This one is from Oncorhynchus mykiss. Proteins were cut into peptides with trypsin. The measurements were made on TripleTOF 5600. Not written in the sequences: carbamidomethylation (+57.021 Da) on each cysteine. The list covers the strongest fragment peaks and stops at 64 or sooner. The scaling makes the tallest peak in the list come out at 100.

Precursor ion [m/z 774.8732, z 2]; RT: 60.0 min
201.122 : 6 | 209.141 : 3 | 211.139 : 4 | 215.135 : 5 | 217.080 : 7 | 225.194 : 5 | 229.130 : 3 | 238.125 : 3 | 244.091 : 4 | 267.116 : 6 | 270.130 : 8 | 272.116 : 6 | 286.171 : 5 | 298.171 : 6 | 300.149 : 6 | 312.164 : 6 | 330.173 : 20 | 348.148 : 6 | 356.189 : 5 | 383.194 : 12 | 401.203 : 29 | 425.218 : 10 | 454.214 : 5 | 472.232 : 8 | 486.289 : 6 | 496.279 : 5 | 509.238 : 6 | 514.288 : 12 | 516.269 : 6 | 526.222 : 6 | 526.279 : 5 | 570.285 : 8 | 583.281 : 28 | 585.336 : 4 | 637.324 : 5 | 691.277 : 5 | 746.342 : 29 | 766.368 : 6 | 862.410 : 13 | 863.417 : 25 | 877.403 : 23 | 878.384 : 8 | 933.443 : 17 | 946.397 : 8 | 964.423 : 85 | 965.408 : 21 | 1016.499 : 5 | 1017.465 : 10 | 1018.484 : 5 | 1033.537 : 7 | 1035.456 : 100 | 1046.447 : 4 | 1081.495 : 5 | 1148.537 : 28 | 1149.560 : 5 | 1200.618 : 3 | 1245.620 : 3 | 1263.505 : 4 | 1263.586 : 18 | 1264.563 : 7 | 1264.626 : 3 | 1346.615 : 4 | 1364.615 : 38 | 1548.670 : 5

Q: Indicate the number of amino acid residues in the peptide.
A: 14 residues in total.

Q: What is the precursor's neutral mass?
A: First m/z − 1.00728, then × 2: 1547.732 Da.

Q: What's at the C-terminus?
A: Arginine, i.e. R.

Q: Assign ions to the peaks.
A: {"y9": 1035.456, "y8": 964.423, "y12": 1364.615, "y6": 746.342, "b4": 401.203, "y10": 1148.537, "y5": 583.281, "y7": 877.403, "y11": 1263.586, "b4-H2O": 383.194, "b5": 514.288, "y3": 425.218, "y9-H2O": 1017.465, "y8-H2O": 946.397, "internal TD": 217.080, "a5": 486.289, "y4-NH3": 509.238, "p-NH3 2+": 766.368, "b3": 286.171, "b5-H2O": 496.279, "y12-H2O": 1346.615}

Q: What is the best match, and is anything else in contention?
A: AITDLASMYGTSYR (99%)

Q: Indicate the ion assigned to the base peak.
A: m/z 1035.456: y9, the last 9 residues (ASMYGTSYR), charge 1+.